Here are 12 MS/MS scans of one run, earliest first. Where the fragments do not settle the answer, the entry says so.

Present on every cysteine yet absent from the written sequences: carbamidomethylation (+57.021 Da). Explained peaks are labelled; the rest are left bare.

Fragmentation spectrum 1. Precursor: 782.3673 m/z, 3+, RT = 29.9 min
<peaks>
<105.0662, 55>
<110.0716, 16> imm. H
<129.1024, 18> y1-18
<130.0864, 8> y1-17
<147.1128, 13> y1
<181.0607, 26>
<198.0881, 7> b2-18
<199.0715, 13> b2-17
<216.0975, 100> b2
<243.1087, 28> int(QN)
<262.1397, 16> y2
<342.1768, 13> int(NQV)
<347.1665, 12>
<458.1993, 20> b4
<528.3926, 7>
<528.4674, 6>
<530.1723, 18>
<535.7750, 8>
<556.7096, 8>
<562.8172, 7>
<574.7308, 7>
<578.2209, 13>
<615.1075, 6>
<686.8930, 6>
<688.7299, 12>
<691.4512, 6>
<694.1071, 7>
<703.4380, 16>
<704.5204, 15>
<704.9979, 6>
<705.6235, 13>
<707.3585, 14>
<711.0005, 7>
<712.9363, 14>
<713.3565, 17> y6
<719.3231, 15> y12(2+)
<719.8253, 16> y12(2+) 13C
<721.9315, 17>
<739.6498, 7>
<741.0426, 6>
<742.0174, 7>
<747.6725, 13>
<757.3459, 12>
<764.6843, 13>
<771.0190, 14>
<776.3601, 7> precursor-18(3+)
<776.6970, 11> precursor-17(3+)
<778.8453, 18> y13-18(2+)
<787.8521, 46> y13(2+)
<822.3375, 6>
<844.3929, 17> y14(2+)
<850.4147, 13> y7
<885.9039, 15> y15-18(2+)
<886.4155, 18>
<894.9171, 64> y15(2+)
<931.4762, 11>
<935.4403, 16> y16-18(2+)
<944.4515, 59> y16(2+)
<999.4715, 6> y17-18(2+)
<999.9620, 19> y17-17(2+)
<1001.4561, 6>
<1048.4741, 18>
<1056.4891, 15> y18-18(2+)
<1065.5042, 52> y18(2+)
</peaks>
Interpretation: SQNQVTIHSQDQEHGHKEN(deam)K
Estimated confidence: almost certain, 99%
Other contenders: nothing close

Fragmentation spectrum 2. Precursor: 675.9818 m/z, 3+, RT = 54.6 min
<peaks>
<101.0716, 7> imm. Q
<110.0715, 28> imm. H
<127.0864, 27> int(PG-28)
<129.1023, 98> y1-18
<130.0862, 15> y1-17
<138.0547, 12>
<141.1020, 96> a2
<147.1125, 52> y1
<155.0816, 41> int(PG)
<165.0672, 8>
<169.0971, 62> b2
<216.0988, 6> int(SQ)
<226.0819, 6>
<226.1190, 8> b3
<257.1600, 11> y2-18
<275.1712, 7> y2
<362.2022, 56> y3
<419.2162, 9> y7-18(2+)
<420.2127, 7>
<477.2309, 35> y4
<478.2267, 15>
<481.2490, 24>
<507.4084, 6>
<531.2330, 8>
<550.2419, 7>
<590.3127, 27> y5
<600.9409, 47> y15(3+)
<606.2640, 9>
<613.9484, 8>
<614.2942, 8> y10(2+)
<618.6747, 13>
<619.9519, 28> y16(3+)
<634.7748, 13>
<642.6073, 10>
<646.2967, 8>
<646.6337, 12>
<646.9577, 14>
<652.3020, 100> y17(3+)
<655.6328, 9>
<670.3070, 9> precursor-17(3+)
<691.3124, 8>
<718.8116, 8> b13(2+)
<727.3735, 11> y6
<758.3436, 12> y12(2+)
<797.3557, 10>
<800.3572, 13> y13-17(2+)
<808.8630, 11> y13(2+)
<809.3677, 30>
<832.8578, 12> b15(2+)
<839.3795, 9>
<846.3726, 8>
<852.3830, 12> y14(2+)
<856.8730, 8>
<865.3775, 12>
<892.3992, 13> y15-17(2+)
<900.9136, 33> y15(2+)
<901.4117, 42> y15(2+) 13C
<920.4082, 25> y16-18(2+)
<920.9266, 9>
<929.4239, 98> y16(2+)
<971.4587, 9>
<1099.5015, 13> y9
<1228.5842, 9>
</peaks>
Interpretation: APGPSTCQKEN(deam)QHLDSQK
Estimated confidence: about even, 60%
Other contenders: APGPSTCQKENQ(deam)HLDSQK (about even, 40%)

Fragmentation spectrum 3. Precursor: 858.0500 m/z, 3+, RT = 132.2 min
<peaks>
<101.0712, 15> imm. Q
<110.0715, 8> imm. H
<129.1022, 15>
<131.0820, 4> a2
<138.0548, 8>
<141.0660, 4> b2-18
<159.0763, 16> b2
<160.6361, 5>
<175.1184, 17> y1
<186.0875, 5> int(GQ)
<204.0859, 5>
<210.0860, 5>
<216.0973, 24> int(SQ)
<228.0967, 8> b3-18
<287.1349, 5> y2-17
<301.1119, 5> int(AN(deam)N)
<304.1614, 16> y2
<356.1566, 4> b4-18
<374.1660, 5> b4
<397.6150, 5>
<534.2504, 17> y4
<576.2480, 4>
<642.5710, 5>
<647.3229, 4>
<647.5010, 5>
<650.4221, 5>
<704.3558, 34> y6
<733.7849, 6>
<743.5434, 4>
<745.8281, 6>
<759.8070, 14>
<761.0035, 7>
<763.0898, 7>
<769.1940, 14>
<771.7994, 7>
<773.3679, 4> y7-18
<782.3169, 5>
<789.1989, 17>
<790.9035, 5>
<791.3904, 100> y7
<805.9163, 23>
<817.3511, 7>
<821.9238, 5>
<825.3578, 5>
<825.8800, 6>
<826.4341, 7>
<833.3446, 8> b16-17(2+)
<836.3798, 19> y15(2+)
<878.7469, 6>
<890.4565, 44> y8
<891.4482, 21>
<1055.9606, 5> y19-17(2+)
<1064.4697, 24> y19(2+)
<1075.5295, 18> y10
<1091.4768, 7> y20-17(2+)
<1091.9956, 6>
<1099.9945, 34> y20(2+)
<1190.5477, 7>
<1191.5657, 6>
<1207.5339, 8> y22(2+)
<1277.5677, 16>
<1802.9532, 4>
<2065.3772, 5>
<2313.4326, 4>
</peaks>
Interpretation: ASSQAN(deam)NVQHEQSDGQVSGLTEER
Estimated confidence: less likely, 35%
Other contenders: ASSQANN(deam)VQHEQSDGQVSGLTEER (less likely, 30%); ASSQANNVQ(deam)HEQSDGQVSGLTEER (less likely, 20%)

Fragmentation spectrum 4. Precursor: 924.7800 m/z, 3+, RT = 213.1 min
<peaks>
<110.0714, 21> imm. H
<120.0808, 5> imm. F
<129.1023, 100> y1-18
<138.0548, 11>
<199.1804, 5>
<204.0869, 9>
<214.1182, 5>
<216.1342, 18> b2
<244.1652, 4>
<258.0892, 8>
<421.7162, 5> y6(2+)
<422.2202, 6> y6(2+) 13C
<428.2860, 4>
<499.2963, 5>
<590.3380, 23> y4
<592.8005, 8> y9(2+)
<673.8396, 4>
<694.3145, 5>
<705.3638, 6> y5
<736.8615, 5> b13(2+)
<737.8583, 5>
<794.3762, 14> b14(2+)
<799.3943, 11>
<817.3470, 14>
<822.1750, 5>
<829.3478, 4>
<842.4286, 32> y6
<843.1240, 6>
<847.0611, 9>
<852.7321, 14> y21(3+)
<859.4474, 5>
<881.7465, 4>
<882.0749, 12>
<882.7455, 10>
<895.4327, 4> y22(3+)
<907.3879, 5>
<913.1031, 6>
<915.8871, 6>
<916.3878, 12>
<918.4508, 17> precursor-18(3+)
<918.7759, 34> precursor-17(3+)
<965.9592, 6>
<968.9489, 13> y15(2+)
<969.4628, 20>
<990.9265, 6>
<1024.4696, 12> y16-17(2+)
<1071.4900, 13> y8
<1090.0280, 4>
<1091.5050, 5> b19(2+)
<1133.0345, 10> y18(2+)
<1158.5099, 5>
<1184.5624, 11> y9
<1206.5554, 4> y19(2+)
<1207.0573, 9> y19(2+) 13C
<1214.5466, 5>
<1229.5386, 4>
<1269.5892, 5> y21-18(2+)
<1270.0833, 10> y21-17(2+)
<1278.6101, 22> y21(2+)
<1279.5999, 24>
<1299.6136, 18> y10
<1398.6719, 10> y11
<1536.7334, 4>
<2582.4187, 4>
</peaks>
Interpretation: SKGSFSIQHTYHVDINDHDWTRK picked at isotope +1
Estimated confidence: highly likely, 90%
Other contenders: nothing close

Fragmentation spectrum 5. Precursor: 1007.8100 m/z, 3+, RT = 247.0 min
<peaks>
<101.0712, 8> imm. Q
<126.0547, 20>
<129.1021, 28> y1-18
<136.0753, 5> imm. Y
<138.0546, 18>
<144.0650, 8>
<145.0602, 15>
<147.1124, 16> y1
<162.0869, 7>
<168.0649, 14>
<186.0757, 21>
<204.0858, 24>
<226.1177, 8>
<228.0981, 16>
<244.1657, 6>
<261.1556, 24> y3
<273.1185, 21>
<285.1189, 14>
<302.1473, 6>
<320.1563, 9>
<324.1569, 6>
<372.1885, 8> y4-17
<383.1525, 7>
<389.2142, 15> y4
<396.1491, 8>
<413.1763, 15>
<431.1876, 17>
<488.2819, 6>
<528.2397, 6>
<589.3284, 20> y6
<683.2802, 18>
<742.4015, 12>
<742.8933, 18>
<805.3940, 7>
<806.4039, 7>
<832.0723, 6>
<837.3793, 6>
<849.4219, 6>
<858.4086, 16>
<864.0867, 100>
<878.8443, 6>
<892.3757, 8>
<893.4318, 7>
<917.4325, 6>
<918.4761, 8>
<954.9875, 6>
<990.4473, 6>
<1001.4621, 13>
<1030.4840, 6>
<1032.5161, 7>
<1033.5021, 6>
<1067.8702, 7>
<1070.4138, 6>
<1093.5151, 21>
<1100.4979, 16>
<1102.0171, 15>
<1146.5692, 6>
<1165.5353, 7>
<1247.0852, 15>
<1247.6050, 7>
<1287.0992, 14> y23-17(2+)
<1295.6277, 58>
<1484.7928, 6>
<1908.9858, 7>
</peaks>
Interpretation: SLETEEEQQYLTSSYINISTDSLQGGK picked at isotope +1
Estimated confidence: less likely, 15%
Other contenders: SLETEEEQQYLTSSYIN(deam)ISTDSLQGGK (less likely, 15%); SLETEEEQ(deam)QYLTSSYINISTDSLQGGK (less likely, 15%); SLETEEEQQ(deam)YLTSSYINISTDSLQGGK (less likely, 15%)

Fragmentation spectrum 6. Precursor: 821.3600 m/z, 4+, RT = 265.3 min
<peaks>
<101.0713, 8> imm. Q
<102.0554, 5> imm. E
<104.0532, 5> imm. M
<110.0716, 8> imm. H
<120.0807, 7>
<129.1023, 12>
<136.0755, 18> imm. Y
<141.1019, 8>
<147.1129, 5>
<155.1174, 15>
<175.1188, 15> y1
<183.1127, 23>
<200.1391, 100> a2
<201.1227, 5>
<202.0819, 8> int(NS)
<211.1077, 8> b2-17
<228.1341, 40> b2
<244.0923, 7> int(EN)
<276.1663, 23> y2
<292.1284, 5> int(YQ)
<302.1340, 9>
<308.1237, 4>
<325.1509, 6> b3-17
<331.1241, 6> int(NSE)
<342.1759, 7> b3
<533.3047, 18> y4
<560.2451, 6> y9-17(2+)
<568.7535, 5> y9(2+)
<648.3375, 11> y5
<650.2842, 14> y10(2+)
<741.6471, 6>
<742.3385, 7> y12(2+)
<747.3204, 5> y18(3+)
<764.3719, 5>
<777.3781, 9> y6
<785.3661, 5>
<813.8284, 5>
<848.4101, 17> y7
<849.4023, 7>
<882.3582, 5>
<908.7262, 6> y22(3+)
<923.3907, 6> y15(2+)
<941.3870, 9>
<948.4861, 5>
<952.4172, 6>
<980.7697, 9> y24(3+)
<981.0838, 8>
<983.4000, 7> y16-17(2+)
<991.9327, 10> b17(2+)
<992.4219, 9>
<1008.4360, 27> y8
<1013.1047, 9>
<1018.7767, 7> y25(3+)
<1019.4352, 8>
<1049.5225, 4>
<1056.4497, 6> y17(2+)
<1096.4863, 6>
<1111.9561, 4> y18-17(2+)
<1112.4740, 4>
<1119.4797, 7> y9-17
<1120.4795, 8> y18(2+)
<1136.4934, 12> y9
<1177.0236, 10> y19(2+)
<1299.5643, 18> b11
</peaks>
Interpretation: NLNSENEQLQEHCAMAIYQCAEDKETR picked at isotope +1
Estimated confidence: less likely, 35%
Other contenders: NLNSEN(deam)EQLQEHCAMAIYQCAEDKETR (less likely, 35%); NLNSENEQ(deam)LQEHCAMAIYQCAEDKETR (less likely, 20%)

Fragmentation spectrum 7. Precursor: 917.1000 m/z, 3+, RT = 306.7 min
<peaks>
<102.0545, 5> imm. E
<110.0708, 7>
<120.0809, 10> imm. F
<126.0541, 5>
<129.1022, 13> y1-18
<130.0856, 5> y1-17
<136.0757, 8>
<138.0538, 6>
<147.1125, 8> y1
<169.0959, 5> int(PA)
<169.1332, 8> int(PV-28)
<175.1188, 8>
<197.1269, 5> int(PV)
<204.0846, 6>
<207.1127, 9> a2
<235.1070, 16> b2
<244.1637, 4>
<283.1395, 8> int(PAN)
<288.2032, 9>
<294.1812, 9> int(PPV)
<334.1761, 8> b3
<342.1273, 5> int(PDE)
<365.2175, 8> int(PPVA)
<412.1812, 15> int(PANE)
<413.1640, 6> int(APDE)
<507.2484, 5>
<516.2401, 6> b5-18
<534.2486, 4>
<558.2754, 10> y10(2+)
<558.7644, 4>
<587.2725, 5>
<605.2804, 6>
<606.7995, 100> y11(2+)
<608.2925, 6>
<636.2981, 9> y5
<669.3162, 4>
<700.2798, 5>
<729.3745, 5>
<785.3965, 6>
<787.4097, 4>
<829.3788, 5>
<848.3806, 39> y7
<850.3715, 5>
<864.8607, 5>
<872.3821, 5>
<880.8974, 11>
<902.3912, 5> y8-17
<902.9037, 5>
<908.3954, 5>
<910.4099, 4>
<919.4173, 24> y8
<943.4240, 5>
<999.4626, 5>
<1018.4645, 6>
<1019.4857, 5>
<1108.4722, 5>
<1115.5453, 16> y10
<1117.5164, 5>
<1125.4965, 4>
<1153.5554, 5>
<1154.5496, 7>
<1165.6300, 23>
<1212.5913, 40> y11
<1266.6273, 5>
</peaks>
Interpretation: SFVEAAGTTNFPANEPPVAPDESCLK picked at isotope +1
Estimated confidence: highly likely, 90%
Other contenders: nothing close

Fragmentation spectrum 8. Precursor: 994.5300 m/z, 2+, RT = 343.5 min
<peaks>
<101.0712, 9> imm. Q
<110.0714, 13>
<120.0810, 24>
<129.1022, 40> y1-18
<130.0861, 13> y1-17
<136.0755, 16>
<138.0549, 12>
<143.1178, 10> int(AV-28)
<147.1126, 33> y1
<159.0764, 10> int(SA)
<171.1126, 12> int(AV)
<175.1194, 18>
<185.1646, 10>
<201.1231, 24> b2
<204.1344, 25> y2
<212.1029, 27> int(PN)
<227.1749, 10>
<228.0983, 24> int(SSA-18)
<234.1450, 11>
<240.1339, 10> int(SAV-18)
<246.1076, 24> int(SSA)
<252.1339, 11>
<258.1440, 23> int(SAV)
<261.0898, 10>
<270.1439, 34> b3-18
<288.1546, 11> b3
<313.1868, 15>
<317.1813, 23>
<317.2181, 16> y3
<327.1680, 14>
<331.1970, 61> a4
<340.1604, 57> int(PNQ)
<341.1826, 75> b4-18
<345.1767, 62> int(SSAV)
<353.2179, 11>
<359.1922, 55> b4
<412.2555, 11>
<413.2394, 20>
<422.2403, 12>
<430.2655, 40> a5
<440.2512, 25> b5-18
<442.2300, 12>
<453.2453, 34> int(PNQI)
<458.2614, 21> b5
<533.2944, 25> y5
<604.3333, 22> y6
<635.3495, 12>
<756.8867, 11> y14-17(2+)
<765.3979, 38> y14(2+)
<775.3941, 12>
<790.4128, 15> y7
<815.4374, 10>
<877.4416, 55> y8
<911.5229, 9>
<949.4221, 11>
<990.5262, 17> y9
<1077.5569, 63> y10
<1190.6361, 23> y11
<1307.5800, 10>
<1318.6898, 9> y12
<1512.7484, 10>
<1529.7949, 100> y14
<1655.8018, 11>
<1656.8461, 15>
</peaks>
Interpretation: LSSAVPNQISISWASEIGK picked at isotope +1
Estimated confidence: highly likely, 90%
Other contenders: nothing close

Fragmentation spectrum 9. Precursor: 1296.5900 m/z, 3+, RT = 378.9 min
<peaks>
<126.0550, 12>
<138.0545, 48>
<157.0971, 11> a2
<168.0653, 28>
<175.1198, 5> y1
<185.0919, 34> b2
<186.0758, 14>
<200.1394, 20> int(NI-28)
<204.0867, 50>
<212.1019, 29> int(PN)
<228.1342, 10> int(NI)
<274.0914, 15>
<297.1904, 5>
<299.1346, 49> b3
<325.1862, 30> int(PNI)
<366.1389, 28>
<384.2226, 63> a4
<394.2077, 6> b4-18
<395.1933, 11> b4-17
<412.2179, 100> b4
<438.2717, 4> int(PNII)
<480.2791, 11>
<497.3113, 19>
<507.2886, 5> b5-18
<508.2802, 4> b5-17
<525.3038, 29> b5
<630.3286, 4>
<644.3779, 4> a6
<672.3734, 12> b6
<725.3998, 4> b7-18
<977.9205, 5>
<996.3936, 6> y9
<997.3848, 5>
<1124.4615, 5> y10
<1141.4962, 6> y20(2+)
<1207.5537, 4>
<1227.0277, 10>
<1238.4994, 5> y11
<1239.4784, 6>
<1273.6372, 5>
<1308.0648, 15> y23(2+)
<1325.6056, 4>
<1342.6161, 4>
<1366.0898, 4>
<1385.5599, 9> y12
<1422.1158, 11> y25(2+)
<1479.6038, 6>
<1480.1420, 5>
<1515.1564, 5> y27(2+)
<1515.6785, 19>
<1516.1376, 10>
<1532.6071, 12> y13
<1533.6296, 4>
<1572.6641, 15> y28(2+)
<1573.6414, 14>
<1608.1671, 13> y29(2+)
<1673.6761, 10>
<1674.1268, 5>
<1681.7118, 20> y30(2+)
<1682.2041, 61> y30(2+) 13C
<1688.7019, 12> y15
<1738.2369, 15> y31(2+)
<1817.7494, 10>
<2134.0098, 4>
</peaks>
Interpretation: SPNIIFADADLDYAVEQAHQGVFFNQGQCCTAGSR picked at isotope +1
Estimated confidence: more likely than not, 80%
Other contenders: SPNIIFADADLDYAVEQAHQ(deam)GVFFNQGQCCTAGSR (less likely, 10%)

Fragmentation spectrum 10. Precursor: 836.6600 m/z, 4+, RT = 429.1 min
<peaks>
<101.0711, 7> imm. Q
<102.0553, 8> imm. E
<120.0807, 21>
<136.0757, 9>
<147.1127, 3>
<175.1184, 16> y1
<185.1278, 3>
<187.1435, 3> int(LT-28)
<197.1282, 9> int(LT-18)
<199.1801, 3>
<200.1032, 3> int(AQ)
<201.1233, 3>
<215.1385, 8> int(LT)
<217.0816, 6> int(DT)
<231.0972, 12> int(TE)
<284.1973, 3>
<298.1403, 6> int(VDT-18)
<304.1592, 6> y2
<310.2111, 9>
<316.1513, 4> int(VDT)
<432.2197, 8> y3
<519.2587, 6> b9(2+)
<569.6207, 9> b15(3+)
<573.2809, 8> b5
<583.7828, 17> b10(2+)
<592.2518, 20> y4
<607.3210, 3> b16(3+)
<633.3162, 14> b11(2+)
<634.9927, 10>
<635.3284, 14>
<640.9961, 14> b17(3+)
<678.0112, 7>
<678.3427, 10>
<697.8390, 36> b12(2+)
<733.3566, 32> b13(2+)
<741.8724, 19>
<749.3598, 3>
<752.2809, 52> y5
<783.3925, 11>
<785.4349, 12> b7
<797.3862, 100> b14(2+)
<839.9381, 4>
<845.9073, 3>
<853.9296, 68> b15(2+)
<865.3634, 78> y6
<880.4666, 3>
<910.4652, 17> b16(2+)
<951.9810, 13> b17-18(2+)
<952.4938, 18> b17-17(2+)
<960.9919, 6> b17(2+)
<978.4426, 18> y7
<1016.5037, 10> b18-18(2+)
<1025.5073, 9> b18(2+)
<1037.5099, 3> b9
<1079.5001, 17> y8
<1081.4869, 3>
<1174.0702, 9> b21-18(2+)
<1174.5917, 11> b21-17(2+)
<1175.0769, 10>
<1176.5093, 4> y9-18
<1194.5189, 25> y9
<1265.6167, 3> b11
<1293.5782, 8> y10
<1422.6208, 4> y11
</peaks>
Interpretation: RMGIDLVHDEVEAQLLTEVDTILCCQER picked at isotope +1
Estimated confidence: highly likely, 90%
Other contenders: nothing close

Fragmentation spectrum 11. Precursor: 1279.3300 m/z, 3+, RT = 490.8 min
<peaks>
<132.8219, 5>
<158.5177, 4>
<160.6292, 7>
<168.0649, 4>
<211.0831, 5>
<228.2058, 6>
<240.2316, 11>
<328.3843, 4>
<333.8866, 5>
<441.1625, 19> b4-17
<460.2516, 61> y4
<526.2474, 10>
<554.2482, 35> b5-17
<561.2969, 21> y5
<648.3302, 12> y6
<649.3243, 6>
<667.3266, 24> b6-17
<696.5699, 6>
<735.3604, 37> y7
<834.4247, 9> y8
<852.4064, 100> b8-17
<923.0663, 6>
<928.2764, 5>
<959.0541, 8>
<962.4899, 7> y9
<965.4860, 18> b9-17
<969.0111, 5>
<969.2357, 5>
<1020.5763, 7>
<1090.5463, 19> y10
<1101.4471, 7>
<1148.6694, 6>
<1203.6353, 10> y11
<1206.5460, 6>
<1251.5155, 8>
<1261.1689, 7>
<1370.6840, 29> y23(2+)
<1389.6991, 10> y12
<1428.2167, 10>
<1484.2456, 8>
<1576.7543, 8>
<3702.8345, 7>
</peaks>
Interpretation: QAEEILNAILPPREWVEDTQLWIQQVSSTPSTR picked at isotope +1
Estimated confidence: highly likely, 90%
Other contenders: nothing close

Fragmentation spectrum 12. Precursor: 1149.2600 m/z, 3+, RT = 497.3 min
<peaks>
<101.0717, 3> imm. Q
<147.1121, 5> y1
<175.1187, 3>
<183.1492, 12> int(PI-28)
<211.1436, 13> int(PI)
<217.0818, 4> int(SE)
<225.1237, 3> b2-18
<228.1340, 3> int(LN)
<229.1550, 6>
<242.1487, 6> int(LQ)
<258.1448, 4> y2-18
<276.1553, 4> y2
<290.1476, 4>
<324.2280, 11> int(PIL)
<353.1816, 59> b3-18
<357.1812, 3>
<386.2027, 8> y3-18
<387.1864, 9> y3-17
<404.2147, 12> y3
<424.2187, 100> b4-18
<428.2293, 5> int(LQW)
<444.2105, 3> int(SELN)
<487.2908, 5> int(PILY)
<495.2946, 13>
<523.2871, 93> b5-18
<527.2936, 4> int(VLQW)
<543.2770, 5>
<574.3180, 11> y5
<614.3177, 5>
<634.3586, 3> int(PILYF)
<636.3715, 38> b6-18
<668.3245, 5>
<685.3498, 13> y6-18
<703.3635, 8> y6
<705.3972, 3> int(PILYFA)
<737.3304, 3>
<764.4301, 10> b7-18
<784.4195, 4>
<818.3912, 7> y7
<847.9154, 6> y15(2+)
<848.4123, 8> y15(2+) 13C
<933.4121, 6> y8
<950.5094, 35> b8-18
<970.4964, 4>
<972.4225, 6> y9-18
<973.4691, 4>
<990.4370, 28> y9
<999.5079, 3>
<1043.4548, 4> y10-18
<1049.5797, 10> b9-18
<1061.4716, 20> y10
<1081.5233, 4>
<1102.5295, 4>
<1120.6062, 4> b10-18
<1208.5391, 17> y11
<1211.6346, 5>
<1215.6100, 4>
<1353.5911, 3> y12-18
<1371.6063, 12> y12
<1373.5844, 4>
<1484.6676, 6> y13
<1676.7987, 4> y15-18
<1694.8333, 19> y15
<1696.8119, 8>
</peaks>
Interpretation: Q(deam)LQAVLQWVAASELNVPILYFAGDDEGIQEK
Estimated confidence: more likely than not, 80%
Other contenders: QLQAVLQWVAASELNVPILYFAGDDEGIQEK picked at isotope +1 (less likely, 5%)

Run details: Taxonomy: Homo sapiens. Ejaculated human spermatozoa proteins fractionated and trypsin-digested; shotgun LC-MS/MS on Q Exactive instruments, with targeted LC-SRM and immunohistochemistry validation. Cleavage enzyme: trypsin. Fragmented by HCD.